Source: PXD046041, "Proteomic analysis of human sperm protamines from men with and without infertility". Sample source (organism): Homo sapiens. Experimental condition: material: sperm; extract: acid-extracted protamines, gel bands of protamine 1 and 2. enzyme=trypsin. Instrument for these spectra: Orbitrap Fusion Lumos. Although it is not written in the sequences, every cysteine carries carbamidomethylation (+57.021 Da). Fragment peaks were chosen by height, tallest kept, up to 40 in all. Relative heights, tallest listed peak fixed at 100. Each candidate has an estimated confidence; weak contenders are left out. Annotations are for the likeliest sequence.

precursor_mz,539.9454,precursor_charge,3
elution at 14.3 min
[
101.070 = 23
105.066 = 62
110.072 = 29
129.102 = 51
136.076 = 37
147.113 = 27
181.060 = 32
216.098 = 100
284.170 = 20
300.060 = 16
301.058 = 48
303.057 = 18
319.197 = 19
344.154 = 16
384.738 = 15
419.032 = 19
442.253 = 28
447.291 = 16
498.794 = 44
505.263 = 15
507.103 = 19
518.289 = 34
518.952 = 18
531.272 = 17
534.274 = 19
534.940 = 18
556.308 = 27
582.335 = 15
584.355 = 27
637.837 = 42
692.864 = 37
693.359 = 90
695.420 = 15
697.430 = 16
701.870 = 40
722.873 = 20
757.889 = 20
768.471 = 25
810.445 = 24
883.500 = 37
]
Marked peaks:
- 147.113: y1 +K
- 319.197: y3 +AT
- 447.291: y4 +K
- 584.355: y5 +H
- 697.430: y6 +L
- 768.471: y7 +A
- 384.738: y7²⁺
- 883.500: y8 +N[Deamidated]
- 442.253: y8²⁺
- 498.794: y9²⁺ +L
- 556.308: y10²⁺ +D
- 637.837: y11²⁺ +Y
- 701.870: y12²⁺ +Q
- 216.098: b2 +SQ
- 344.154: b3 +Q
- 129.102: y1-H2O
- 692.864: y12-H2O²⁺
- 693.359: y12-NH3²⁺
- 534.274: p-NH3³⁺
- 101.070: immonium Q
- 110.072: immonium H
- 136.076: immonium Y
Assignment: SQQYDLN[Deamidated]ALHKATK
Probability: 99%
Alternatives: -
Mass error: -0.9 ppm; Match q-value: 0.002; Protein's organism: Homo sapiens; Precursor neutral mass: 1616.814 Da